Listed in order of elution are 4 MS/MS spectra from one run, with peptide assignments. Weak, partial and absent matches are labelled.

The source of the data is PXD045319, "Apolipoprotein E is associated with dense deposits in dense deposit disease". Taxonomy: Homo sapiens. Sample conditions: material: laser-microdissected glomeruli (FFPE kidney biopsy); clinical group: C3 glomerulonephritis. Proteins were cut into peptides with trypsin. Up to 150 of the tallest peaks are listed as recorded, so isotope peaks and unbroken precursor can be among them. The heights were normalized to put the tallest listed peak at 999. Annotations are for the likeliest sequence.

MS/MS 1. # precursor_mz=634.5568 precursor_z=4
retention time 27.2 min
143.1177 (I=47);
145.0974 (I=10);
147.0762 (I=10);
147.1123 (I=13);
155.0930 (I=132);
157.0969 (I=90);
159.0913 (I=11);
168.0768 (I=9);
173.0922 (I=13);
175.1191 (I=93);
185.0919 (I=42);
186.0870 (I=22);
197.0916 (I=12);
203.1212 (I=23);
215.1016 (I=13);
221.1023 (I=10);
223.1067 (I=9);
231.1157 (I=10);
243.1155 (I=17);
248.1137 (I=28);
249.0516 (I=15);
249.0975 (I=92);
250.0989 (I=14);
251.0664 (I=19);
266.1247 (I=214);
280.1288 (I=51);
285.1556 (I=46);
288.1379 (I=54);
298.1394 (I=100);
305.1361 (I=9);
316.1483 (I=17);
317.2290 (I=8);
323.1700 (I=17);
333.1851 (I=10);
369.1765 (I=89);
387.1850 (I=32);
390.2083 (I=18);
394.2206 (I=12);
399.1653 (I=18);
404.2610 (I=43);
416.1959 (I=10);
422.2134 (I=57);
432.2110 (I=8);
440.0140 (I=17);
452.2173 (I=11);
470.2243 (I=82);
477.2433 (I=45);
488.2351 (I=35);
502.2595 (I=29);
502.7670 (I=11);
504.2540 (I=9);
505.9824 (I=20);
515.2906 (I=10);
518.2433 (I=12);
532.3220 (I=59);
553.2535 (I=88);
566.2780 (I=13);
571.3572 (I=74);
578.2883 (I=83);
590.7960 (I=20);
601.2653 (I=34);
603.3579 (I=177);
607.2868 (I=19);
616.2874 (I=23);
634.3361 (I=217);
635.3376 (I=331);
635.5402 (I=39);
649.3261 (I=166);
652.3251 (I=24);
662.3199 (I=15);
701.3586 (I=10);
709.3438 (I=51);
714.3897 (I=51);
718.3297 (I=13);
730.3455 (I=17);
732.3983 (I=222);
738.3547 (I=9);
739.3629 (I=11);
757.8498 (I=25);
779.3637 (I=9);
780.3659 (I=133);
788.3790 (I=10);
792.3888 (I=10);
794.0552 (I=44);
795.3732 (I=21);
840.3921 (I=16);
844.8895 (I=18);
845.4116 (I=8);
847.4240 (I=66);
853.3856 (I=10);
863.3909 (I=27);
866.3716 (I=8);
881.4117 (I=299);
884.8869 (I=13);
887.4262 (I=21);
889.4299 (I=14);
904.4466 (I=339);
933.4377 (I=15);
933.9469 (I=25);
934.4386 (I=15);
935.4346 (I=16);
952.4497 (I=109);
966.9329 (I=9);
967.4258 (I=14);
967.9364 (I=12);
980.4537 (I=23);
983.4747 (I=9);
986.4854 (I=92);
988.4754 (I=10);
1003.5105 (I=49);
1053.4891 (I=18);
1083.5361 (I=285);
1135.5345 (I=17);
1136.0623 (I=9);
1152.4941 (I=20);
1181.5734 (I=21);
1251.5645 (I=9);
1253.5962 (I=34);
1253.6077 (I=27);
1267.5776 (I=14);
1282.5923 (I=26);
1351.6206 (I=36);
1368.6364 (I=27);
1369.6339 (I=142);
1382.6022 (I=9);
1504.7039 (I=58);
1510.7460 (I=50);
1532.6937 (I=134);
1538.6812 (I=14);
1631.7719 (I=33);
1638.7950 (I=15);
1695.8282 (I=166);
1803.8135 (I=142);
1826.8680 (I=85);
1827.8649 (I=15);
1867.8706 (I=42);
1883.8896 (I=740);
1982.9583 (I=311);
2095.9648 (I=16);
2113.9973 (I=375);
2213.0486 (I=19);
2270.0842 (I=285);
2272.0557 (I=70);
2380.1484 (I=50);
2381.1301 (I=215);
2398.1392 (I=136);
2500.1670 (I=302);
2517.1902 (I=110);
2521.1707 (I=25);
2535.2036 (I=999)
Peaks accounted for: 157.10 = internal-GV, 175.12 = y1, 186.09 = internal-QG, 203.12 = internal-VM-CO, 231.12 = internal-VM, 248.11 = b2-H2O, 249.10 = b2-NH3, 250.10 = b2-NH3+i, 266.12 = b2, 285.16 = internal-QGV, 288.14 = internal-GVM, 305.14 = b3-H2O, 317.23 = y2, 394.22 = a4, 404.26 = y3, 416.20 = internal-QGVM, 422.21 = b4, 502.26 = y9²⁺, 504.25 = y13³⁺, 515.29 = y4-NH3, 532.32 = y4, 553.25 = b5, 603.36 = y5, 652.33 = b6, 709.34 = b7, 714.39 = y6-H2O, 732.40 = y6, 738.35 = y20³⁺, 757.85 = b14-H2O²⁺, 840.39 = b8, 844.89 = b16²⁺, 847.42 = y7, 887.43 = y8-NH3, 904.45 = y8, 933.44 = y17-H2O²⁺, 933.95 = y17-H2O²⁺+i, 966.93 = b18²⁺, 983.47 = y18-NH3²⁺, 986.49 = y9-NH3, 1003.51 = y9, 1253.61 = y11, 1282.59 = b12, 1351.62 = b13-H2O, 1368.64 = y12, 1369.63 = b13, 1504.70 = a14, 1510.75 = y13, 1532.69 = b14, 1631.77 = b15, 1638.80 = y14, 1695.83 = y15, 1803.81 = b17, 1826.87 = y16, 1827.86 = y16+i, 1883.89 = y17, 1982.96 = y18, 2114.00 = y19, 2213.05 = y20, 2270.08 = y21, 2380.15 = y22-H2O, 2381.13 = y22-NH3, 2398.14 = y22, 2535.20 = p
Leading candidate: HQGVMVGMGQK[Methyl]DSYVGDEAQSK[Methyl]R
Match confidence: good

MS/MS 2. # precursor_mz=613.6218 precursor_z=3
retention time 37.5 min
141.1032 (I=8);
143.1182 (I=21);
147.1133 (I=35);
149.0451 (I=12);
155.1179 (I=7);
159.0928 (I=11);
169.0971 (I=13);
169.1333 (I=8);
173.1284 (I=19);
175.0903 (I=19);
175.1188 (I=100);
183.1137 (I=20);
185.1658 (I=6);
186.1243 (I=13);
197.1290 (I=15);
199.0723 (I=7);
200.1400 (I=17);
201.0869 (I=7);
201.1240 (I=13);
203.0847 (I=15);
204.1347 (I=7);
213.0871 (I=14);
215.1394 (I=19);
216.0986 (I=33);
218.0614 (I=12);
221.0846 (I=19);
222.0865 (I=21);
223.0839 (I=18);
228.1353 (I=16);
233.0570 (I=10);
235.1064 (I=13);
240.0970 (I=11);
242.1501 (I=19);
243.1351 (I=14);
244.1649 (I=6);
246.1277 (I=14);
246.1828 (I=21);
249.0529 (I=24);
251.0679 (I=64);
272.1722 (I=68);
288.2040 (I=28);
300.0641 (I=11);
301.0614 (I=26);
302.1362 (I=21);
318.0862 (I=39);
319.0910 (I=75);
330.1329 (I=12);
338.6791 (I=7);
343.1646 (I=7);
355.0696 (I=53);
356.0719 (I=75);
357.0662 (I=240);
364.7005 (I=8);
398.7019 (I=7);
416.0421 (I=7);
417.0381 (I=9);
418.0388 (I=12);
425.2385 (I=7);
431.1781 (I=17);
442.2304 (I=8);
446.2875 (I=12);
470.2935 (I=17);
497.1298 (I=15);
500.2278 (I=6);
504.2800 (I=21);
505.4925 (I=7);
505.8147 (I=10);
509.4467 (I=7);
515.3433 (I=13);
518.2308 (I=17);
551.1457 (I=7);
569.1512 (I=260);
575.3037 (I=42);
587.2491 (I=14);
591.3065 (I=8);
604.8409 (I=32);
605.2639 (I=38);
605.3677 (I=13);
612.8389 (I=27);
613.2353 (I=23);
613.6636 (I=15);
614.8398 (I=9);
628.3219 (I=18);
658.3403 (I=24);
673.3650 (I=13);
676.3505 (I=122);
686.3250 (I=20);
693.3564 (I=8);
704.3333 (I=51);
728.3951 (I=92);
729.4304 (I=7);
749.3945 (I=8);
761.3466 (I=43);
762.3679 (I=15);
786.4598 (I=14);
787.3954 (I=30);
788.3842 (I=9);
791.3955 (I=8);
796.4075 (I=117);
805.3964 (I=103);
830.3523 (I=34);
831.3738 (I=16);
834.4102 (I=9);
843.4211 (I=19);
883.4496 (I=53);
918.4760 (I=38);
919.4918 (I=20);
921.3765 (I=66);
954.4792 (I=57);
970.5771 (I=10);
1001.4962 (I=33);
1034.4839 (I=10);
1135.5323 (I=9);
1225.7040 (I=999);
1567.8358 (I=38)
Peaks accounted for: 147.11 = y1, 246.18 = y2, 338.68 = y6²⁺, 500.23 = b4-H2O, 518.23 = b4, 575.30 = y5, 587.25 = b5-H2O, 605.26 = b5, 658.34 = y6-H2O, 676.35 = y6, 686.33 = b6-H2O, 704.33 = b6, 761.35 = b7, 787.40 = y7-H2O, 788.38 = y7-NH3, 805.40 = y7, 918.48 = y8, 921.38 = b8, 1034.48 = b9, 1135.53 = y10
Leading candidate: K[Methyl]MEDSVGC[Carbamidomethyl]LETAEEVK
Match confidence: good

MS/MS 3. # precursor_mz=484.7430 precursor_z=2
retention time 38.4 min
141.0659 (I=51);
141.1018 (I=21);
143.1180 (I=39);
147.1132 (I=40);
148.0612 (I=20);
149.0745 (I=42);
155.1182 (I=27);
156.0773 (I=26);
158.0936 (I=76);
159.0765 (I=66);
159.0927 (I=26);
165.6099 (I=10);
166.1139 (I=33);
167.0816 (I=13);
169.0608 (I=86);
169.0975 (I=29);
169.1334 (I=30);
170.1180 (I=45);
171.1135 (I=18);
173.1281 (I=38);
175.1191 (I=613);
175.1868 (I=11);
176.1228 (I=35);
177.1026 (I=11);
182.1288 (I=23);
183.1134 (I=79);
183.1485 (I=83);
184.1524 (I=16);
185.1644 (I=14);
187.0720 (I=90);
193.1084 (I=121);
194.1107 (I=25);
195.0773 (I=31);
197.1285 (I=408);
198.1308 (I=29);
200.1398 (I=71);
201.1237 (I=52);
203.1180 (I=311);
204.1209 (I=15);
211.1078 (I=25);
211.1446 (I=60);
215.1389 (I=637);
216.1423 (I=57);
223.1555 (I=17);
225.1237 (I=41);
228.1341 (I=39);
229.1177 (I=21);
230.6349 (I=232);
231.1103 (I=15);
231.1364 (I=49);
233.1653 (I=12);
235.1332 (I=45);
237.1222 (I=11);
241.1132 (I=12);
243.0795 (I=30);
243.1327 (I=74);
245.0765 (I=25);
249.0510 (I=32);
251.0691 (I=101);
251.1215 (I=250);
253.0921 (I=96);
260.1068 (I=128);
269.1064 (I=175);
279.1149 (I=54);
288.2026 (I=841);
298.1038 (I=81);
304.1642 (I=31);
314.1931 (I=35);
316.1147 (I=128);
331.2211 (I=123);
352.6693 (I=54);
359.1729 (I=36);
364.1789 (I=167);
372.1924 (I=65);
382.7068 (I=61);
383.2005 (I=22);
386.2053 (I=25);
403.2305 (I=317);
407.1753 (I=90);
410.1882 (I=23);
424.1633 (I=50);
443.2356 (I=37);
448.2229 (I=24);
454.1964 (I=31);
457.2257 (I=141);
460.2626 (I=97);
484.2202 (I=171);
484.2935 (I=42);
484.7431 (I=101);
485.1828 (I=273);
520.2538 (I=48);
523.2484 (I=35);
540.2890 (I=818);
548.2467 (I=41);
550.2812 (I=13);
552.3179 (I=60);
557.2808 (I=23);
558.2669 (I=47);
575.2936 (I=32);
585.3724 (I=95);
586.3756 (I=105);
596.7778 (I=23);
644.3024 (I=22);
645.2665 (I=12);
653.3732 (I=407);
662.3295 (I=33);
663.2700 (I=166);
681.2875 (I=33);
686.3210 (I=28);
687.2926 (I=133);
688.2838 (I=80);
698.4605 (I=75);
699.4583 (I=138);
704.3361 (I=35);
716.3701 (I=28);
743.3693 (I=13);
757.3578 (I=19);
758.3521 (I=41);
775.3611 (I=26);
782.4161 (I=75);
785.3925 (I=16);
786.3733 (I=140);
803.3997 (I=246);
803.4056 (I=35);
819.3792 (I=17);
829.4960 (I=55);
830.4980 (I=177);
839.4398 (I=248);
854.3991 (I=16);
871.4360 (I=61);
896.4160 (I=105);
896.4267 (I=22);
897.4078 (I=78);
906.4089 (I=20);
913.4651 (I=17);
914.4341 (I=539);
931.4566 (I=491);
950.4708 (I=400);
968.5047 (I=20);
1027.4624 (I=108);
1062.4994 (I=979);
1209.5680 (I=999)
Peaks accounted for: 158.09 = y1-NH3, 159.08 = a2, 169.06 = b2-H2O, 175.12 = y1, 176.12 = y1+i, 187.07 = b2, 288.20 = y2, 298.10 = b3-H2O, 316.11 = b3, 382.71 = y6-H2O²⁺, 383.20 = y6-NH3²⁺, 386.21 = y3-NH3, 403.23 = y3, 484.74 = p²⁺, 540.29 = y4, 548.25 = b5-H2O, 653.37 = y5, 663.27 = b6-H2O, 681.29 = b6, 782.42 = y6, 839.44 = y7
Leading candidate: EGELHDLR
Match confidence: firm

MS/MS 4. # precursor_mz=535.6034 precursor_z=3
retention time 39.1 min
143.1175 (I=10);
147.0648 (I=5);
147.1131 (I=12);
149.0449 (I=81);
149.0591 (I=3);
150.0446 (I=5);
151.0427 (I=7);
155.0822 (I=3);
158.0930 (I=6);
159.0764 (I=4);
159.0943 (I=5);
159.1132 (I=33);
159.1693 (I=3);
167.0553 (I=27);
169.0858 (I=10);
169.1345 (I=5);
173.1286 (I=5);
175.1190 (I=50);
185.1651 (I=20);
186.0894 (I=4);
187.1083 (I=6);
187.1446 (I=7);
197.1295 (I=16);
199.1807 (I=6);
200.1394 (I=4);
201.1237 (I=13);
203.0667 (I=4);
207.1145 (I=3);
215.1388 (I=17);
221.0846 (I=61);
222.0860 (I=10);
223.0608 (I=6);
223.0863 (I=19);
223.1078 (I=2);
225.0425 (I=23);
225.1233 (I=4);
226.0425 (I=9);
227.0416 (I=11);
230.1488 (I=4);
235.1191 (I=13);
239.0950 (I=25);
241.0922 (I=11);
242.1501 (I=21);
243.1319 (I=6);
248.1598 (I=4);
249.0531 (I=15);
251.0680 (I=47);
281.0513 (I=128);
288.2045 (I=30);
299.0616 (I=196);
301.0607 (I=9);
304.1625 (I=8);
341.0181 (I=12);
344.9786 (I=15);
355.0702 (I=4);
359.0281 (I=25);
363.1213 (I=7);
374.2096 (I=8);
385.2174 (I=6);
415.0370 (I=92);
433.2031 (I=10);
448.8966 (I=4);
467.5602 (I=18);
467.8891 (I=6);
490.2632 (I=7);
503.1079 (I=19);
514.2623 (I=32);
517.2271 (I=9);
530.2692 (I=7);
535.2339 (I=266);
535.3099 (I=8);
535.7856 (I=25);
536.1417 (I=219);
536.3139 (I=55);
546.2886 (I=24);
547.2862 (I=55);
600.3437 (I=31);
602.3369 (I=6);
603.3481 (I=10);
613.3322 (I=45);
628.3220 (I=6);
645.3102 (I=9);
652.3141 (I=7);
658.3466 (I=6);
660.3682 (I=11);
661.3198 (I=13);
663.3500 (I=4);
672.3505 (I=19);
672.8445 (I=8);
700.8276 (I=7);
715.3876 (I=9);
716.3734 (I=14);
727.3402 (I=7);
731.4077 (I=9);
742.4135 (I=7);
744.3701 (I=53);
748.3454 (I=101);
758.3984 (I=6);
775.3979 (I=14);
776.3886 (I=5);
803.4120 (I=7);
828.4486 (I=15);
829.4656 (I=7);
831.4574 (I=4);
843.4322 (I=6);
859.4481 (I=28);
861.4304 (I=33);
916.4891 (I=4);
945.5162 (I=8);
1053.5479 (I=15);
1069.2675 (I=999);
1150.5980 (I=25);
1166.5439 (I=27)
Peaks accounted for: 158.09 = y1-NH3, 175.12 = y1, 304.16 = y2, 385.22 = b3, 433.20 = y3, 514.26 = b4, 546.29 = y4, 613.33 = b5, 661.32 = y5, 716.37 = a6, 727.34 = b6-NH3, 744.37 = b6, 748.35 = y6, 861.43 = y7
Leading candidate: NK[Methyl]QEVMISDLEER
Match confidence: speculative